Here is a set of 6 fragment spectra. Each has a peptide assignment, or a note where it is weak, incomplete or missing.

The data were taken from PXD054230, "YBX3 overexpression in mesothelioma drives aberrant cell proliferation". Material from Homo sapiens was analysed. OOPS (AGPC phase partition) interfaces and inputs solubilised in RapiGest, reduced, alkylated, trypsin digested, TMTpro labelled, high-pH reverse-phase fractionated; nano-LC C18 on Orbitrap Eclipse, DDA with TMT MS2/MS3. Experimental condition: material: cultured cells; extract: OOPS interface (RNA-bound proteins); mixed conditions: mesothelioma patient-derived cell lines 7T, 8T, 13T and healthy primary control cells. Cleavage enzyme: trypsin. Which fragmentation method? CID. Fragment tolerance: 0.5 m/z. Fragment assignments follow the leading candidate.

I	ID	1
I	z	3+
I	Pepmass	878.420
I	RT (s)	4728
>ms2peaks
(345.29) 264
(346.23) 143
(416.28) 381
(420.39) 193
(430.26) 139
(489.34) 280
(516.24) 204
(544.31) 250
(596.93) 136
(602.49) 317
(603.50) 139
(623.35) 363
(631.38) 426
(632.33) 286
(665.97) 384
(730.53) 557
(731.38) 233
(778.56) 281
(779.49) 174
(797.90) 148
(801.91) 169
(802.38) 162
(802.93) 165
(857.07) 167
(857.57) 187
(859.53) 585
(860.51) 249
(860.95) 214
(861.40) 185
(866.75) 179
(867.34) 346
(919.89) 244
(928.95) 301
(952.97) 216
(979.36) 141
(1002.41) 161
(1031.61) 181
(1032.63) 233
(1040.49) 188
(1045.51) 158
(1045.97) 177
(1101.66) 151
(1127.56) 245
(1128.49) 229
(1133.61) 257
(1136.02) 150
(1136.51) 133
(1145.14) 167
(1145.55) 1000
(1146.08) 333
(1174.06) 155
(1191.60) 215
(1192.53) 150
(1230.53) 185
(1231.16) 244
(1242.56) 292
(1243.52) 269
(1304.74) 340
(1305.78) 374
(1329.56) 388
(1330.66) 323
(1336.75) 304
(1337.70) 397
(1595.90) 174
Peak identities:
345.29,y3 +GLR
416.28,y4 +A
544.31,y5 +Q
631.38,y6 +S
778.56,y7 +F
1040.49,y9 +DM[+15.9949]
1127.56,y10 +S
1242.56,y11 +D
1329.56,y12 +S
801.91,y14++ +C[+57.0215]L
489.34,b2 +[+304.2071]-AI
602.49,b3 +L
730.53,b4 +Q
859.53,b5 +E
1031.61,b7 +N[+0.9840]G
1191.60,b8 +C[+57.0215]
1304.74,b9 +L
1045.51,b16++
1145.14,b18++ +QA
1136.02,b18-H2O++
603.50,b3 13C
731.38,b4 13C
779.49,y7 13C
860.51,b5 13C
1192.53,b8 13C
1243.52,y11 13C
1330.66,y12 13C
Shortlist:
1) [+304.2071]-AILQEN[+0.9840]GC[+57.0215]LSDSDM[+15.9949]FSQAGLR (good)

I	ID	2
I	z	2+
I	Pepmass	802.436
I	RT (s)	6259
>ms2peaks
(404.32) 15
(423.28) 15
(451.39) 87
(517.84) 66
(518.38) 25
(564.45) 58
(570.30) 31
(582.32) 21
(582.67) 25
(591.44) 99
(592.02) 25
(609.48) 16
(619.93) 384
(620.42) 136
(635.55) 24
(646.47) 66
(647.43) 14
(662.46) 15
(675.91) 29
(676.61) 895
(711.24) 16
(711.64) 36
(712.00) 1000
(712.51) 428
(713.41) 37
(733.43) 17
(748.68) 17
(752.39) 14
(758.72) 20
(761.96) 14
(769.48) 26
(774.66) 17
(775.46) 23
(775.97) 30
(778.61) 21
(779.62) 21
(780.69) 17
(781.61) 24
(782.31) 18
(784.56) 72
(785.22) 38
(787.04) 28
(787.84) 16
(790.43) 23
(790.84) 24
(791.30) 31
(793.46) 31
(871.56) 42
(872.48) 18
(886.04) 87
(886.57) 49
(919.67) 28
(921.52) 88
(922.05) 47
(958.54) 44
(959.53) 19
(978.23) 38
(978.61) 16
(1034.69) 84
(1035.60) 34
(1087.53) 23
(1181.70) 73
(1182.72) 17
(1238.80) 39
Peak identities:
423.28,y4
570.30,y5 +F
958.54,y8 +PQY
1087.53,y9 +E
646.47,b3 +[+304.2071]-VIE
871.56,b5 +PQ
1034.69,b6 +Y
1181.70,b7 +F
1238.80,b8 +G
793.46,precursor-H2O++
647.43,b3 13C
872.48,b5 13C
959.53,y8 13C
1035.60,b6 13C
Shortlist:
1) [+304.2071]-VIEPQYFGLAY (good)

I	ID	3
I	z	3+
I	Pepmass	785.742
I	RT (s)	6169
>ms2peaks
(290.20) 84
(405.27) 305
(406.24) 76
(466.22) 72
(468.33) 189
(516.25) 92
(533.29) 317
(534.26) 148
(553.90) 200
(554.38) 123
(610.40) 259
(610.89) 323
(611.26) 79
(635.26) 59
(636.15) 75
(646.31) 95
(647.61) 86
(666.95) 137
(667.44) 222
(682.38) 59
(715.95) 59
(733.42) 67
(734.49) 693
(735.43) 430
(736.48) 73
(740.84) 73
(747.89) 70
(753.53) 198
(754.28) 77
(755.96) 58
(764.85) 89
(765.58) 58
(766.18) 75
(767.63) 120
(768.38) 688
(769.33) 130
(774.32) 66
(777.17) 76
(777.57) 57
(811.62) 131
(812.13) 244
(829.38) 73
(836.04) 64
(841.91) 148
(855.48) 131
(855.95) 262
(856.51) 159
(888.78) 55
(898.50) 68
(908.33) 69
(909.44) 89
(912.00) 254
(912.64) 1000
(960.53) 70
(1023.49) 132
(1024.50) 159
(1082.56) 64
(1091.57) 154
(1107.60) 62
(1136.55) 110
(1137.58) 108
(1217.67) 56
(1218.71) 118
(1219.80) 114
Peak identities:
290.20,y2 +DR
405.27,y3 +N[+0.9840]
533.29,y4 +Q
646.31,y5 +I
908.33,y7 +DF
1023.49,y8 +D
1136.55,y9 +L
811.62,y13++
635.26,b3 +[+304.2071]-TTQ
734.49,b4 +V
610.40,b8++
666.95,b9++ +L
855.95,b12++ +DDF
912.00,b13++ +I
516.25,y4-NH3
1024.50,b15-H2O++
534.26,y4 13C
735.43,b4 13C
Shortlist:
1) [+304.2071]-TTQVPQFILDDFIQN[+0.9840]DR (good)

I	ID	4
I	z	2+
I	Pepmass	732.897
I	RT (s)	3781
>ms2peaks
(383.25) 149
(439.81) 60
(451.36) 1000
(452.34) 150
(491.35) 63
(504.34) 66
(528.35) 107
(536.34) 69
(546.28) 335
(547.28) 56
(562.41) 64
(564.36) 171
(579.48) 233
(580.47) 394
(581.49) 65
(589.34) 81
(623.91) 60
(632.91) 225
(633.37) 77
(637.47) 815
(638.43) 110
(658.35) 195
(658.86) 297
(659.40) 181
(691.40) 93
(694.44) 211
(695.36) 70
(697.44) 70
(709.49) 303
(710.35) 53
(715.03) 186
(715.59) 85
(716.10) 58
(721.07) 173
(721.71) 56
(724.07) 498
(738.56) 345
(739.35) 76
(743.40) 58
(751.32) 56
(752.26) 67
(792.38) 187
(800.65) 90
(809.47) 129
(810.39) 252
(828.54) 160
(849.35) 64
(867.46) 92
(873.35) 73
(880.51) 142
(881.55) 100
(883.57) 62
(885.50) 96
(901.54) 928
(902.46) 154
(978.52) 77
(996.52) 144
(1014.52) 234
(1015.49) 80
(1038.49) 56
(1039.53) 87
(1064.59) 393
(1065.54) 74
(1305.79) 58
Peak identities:
451.36,y1 +K[+304.2071]
580.47,y2 +E
637.47,y3 +G
738.56,y4 +T
901.54,y5 +Y
1064.59,y6 +Y
589.34,y7++ +L
632.91,y8++ +S
564.36,b5
828.54,b7 +YT
885.50,b8 +G
1014.52,b9 +E
562.41,y2-H2O
883.57,y5-H2O
623.91,y8-H2O++
383.25,b4-H2O
546.28,b5-H2O
709.49,b6-H2O
810.39,b7-H2O
867.46,b8-H2O
996.52,b9-H2O
536.34,a5
724.07,precursor-H2O++
452.34,y1 13C
547.28,b5-H2O 13C
581.49,y2 13C
638.43,y3 13C
710.35,b6-H2O 13C
902.46,y5 13C
1015.49,b9 13C
1065.54,y6 13C
Shortlist:
1) SISLYYTGEK[+304.2071] (firm)

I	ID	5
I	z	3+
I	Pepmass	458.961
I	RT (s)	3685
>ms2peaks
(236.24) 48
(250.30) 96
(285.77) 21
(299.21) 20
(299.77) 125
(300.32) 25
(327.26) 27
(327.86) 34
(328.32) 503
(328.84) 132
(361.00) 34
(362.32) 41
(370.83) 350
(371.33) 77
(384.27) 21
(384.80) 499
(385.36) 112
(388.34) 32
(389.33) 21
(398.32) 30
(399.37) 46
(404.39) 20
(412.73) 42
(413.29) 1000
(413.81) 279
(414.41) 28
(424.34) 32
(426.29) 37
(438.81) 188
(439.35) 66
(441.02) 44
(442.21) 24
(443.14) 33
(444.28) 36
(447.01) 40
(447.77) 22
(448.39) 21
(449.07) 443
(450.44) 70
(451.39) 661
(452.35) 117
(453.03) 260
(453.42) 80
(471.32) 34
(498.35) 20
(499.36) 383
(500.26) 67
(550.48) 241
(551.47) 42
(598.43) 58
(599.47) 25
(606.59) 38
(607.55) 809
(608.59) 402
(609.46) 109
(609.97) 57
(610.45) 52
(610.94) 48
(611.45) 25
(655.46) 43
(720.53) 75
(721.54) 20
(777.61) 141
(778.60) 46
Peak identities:
451.39,y1 +K[+304.2071]
550.48,y2 +V
607.55,y3 +G
720.53,y4 +L
777.61,y5 +G
438.81,y6++ +V
362.32,b1 +[+304.2071]-G
499.36,b2 +H
250.30,b2++
598.43,b3 +V
299.77,b3++
655.46,b4 +G
328.32,b4++
384.80,b5++ +L
413.29,b6++ +G
453.03,precursor-H2O+++
452.35,y1 13C
500.26,b2 13C
551.47,y2 13C
599.47,b3 13C
608.59,y3 13C
721.54,y4 13C
778.60,y5 13C
Shortlist:
1) [+304.2071]-GHVGLGVK[+304.2071] (firm)

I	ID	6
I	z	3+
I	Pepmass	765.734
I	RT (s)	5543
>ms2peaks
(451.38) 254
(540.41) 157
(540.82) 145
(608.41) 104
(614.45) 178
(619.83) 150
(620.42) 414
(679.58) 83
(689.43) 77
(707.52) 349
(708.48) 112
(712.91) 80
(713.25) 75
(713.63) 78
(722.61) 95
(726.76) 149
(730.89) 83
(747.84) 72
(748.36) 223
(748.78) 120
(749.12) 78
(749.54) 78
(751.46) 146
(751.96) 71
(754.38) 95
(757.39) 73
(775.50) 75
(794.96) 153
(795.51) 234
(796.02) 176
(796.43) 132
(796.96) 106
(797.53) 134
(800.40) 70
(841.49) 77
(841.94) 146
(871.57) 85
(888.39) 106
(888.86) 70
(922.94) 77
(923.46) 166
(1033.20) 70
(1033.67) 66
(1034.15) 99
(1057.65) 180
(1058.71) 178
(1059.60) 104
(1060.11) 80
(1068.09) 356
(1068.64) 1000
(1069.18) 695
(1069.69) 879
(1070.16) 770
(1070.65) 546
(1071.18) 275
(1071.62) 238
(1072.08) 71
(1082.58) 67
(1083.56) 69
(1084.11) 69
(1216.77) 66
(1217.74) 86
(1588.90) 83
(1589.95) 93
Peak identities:
451.38,y1 +K[+304.2071]
614.45,y2 +Y
800.40,y3 +W
871.57,y4 +A
1057.65,y5 +W
1588.90,y10
794.96,y10++
888.39,y12++ +SV
608.41,b3 +[+304.2071]-SES
707.52,b4 +V
619.83,b9++
712.91,b10++ +W
748.36,b11++ +A
841.49,b12++ +W
922.94,b13++ +Y
1083.56,b8-H2O
708.48,b4 13C
1589.95,y10 13C
Shortlist:
1) [+304.2071]-SESVPPVTDWAWYK[+304.2071] + a sodium ion in place of a proton (+21.982 Da) (site open) (tentative)